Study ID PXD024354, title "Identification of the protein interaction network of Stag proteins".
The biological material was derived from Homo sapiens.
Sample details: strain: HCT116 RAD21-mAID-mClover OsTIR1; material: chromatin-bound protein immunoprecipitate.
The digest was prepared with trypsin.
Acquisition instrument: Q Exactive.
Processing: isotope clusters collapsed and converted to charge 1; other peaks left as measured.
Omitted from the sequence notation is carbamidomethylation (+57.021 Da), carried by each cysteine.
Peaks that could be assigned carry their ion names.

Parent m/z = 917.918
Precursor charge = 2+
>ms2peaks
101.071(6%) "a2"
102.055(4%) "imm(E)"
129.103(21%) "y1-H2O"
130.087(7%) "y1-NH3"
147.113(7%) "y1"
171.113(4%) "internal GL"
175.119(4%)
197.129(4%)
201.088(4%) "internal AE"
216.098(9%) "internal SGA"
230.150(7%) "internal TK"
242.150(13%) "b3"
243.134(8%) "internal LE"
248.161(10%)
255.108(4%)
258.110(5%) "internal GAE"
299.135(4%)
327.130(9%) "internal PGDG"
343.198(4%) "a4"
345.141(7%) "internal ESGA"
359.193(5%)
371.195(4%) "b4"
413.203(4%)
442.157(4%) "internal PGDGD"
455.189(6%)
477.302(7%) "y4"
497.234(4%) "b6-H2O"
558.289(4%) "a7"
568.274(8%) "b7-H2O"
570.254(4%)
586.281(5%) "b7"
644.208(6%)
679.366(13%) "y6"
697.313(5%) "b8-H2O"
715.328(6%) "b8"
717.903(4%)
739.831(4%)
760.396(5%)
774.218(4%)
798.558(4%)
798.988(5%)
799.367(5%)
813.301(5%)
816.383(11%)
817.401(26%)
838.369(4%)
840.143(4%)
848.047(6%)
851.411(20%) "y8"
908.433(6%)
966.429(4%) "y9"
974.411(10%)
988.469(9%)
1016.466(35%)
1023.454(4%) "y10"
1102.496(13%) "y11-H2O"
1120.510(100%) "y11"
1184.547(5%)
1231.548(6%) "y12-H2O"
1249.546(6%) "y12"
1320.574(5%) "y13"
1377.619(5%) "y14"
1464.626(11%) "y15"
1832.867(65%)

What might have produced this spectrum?
AGLESGAEPGDGDSDTTKK
Confidence: secure

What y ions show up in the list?
y1, y4, y6, y8, y9, y10, y11, y12, y13, y14 and y15.